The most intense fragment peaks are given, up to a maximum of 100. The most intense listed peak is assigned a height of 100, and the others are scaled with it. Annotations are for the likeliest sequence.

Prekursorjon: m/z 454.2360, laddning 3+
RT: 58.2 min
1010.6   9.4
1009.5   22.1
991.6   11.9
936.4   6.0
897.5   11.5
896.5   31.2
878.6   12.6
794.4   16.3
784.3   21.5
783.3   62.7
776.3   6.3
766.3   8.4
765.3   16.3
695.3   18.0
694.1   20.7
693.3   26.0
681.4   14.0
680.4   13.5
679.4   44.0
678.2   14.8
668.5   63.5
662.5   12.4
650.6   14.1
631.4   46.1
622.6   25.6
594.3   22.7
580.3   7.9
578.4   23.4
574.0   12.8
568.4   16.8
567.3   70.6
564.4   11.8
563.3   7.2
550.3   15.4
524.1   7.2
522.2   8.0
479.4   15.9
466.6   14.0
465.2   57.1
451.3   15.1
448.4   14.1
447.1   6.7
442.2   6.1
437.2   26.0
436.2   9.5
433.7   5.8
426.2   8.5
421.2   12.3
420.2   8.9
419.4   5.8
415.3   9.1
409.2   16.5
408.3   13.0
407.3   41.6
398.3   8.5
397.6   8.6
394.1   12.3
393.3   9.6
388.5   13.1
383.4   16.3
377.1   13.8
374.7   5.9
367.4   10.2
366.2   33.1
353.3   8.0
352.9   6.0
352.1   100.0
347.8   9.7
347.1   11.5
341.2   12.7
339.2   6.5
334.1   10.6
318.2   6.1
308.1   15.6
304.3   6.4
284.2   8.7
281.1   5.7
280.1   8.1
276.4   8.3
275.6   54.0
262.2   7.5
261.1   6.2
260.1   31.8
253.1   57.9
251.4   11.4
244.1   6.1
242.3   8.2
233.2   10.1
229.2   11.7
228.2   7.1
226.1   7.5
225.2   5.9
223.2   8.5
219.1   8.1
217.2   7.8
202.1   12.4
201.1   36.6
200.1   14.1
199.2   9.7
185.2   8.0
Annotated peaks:
233.2 → b4^2+
260.1 → y2
284.2 → y4^2+
347.1 → b6^2+
352.1 → b3
407.3 → y3
408.3 → y3 13C
437.2 → a4
465.2 → b4
567.3 → y4
568.4 → y4 13C
574.0 → y9^2+
578.4 → b5
631.4 → y10^2+
668.5 → y5
693.3 → b6
776.3 → b7-18
783.3 → y6
784.3 → y6 13C
794.4 → b7
896.5 → y7
897.5 → y7 13C
936.4 → b8-18
1009.5 → y8
1010.6 → y8 13C
Hits:
1. VDHIIDTC[+57.0215]FLK	99%
Modified residues: carbamidomethylation on C8; Monoisotopic mass: 1359.6857 Da; Mass error: +0.4 ppm; Cleavages seen: 9 of 10; Protein: Cullin-4B (Cul4b, A2A432); Organism: Mus musculus; Measured neutral mass: 1359.686 Da; Order not fixed by the main ion series: L10-K11

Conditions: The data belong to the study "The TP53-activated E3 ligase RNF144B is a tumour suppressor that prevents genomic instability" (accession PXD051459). Source species: Mus musculus. The sample: material: oncogene-expressing (E1A, HRas G12V) mouse embryonic fibroblasts; genotype: Rnf144b knockdown (shRNA); medium: DMEM with 10% FBS. enzyme=trypsin. Tandem mass spectra were obtained on Orbitrap Eclipse by means of HCD fragmentation. The fragment scans are low resolution (about ±0.5 m/z).